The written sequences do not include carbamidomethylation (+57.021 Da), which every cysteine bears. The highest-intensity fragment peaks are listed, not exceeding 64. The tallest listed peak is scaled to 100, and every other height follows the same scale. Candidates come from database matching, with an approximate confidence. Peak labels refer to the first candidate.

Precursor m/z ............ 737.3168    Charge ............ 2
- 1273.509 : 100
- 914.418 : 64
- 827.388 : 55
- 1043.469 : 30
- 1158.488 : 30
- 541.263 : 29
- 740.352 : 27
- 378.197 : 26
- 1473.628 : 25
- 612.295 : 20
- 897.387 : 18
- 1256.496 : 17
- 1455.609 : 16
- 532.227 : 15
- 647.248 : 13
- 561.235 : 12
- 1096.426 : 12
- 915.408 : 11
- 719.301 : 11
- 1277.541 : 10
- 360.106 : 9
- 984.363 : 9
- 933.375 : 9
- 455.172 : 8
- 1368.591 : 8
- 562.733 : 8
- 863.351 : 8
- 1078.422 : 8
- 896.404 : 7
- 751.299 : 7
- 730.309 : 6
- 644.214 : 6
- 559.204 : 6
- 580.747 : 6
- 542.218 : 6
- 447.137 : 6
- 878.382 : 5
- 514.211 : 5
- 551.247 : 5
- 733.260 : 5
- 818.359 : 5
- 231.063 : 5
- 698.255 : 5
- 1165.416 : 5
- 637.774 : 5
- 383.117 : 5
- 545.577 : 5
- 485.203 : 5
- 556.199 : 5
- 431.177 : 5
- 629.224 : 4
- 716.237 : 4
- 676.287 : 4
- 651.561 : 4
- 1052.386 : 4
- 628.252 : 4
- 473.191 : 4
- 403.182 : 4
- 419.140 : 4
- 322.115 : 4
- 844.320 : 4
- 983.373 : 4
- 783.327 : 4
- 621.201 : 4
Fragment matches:
- 378.197: y4
- 403.182: a4
- 419.140: int(DESS)
- 431.177: b4
- 447.137: int(DDES)
- 541.263: y5
- 612.295: y6
- 628.252: y12-H2O²⁺
- 647.248: b6
- 740.352: y7
- 827.388: y8
- 844.320: b8-H2O
- 896.404: y9-H2O
- 897.387: y9-NH3
- 914.418: y9
- 933.375: b9
- 1043.469: y10
- 1078.422: b10-H2O
- 1096.426: b10
- 1158.488: y11
- 1256.496: y12-NH3
- 1273.509: y12
- 1368.591: y13-H2O
- 1473.628: p
Candidate sequences: {"SIDDESSQAYSSGK": "99%"}
Mods: none | Molecular formula: C59H92N16O28 | Precursor error: -5.2 ppm | Backbone bonds with an ion: 9 of 13 | Precursor neutral mass: 1472.619 Da | Stretches of unproven order: S1-I2, S11-K14

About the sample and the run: Digestion: trypsin. Instrument | timsTOF Pro.